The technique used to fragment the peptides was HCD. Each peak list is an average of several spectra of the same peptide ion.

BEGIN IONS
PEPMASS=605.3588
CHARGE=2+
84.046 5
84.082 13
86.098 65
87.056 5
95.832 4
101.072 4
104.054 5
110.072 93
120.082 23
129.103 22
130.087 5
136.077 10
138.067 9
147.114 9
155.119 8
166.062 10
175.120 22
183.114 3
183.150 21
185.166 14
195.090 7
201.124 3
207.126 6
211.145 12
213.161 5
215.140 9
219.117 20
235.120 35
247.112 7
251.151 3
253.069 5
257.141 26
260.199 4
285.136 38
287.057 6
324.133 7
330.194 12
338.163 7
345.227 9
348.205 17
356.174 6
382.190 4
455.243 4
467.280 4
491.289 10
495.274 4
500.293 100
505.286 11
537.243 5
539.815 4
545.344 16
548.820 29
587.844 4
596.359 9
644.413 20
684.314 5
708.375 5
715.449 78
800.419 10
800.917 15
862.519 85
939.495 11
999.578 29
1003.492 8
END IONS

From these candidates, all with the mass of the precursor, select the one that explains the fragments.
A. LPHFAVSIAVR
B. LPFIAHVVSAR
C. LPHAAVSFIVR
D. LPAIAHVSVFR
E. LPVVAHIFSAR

Candidate A: LPHFAVSIAVR. The counts of b and y ions that match are 12 for A, 5 for B, 7 for C, 5 for D and 5 for E.

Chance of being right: 0.99
Fragment ions:
- L/I immonium, 86.098
- H immonium, 110.072
- F immonium, 120.082
- y1, 175.120
- internal-SI-H2O, 183.114
- a2, 183.150
- internal-SI, 201.124
- internal-PH-CO, 207.126
- b2, 211.145
- internal-FA, 219.117
- internal-PH, 235.120
- internal-HF-CO, 257.141
- internal-HF, 285.136
- b3-H2O, 330.194
- y3, 345.227
- b3, 348.205
- internal-HFA, 356.174
- internal-PHF, 382.190
- internal-HFAV, 455.243
- a4, 467.280
- y9-H2O^2+, 491.289
- b4, 495.274
- y9^2+, 500.293
- y10-H2O^2+, 539.815
- y5, 545.344
- y10^2+, 548.820
- p-H2O^2+, 596.359
- y6, 644.413
- y7, 715.449
- y8, 862.519
- y9, 999.578